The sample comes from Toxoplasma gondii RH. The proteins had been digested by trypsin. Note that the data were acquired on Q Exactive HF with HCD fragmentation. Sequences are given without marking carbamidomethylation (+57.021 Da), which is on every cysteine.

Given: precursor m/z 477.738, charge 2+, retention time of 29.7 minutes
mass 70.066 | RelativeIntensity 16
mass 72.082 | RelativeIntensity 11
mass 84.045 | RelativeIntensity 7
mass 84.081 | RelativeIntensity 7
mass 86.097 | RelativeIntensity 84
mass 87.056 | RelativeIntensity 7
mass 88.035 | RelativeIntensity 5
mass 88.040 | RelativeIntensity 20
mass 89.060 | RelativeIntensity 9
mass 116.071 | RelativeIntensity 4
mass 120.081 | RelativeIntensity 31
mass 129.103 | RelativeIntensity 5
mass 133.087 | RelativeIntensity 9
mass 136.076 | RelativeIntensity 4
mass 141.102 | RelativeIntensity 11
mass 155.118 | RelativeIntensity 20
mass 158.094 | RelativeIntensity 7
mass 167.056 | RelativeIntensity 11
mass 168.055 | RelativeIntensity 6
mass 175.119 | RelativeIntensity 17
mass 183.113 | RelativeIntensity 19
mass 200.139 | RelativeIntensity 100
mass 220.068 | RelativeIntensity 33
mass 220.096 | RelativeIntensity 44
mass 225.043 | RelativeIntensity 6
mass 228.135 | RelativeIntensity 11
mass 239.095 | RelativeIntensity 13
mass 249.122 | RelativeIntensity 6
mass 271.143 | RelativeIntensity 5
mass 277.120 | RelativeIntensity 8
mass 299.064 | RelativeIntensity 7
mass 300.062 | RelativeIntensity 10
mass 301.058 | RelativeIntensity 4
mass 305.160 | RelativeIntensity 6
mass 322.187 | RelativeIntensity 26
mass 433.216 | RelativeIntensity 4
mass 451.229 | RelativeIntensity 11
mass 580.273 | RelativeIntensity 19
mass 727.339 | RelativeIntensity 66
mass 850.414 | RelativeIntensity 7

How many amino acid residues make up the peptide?
7 residues in total.

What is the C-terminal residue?
Arginine [R].

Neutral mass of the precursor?
953.461 Da. Working: subtract the proton mass 1.00728 from the m/z, then multiply by 2.

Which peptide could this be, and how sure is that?
NIFEEFR, confident, 99%

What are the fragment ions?
84.045 is imm(E-H2O), 86.097 is imm(L/I), 87.056 is a1, 120.081 is imm(F), 158.094 is y1-NH3, 175.119 is y1, 200.139 is a2, 228.135 is b2, 249.122 is internal-FE-CO, 277.120 is internal-FE, 305.160 is y2-NH3, 322.187 is y2, 433.216 is y3-H2O, 451.229 is y3, 580.273 is y4, 727.339 is y5

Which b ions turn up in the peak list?
b2.